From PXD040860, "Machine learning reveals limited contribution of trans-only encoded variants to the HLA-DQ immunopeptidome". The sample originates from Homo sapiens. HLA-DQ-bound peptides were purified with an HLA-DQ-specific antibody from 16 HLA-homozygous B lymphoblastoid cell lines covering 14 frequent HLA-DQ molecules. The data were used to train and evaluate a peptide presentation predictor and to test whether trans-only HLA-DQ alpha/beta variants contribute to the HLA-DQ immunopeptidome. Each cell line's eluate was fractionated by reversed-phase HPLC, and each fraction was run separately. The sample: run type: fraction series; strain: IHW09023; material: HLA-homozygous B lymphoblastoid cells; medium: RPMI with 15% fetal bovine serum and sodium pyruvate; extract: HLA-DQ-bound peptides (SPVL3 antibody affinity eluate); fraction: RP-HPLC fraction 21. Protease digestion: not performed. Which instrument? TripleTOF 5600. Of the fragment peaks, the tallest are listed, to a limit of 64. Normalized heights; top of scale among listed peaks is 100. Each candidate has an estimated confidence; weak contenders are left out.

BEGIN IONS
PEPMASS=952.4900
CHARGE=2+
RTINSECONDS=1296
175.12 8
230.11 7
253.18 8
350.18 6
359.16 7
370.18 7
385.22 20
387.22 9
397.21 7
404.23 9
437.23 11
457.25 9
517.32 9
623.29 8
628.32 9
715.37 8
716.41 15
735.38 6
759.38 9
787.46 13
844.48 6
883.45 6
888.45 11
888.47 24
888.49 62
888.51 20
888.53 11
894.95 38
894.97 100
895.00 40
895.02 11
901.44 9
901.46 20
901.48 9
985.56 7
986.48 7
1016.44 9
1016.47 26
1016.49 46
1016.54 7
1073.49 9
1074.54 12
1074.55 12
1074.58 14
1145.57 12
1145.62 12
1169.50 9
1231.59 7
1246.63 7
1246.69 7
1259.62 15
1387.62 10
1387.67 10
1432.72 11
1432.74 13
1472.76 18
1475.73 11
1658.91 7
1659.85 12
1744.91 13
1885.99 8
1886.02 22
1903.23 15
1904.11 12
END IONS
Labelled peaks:
| m/z | ion |
|---|---|
| 175.12 | y1 |
| 385.22 | b3 |
| 404.23 | y3 |
| 517.32 | y4 |
| 716.41 | y6 |
| 759.38 | b6 |
| 787.46 | y7 |
| 883.45 | b8-H2O |
| 888.49 | y8 |
| 894.97 | y16++ |
| 901.46 | b8 |
| 986.48 | y9-NH3 |
| 1016.47 | b9 |
| 1074.55 | y10 |
| 1145.57 | y11 |
| 1246.63 | y12 |
| 1259.62 | b12 |
| 1387.67 | b13 |
| 1432.72 | y13 |
Candidate sequences:
1) DLRSWTAADTAAQITQR (99%)
Modified residues: none; Precursor error: +5.6 ppm; Share of listed intensity explained: 40%; Cleavages seen: 14 of 16; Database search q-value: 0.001; Measured neutral mass: 1902.965 Da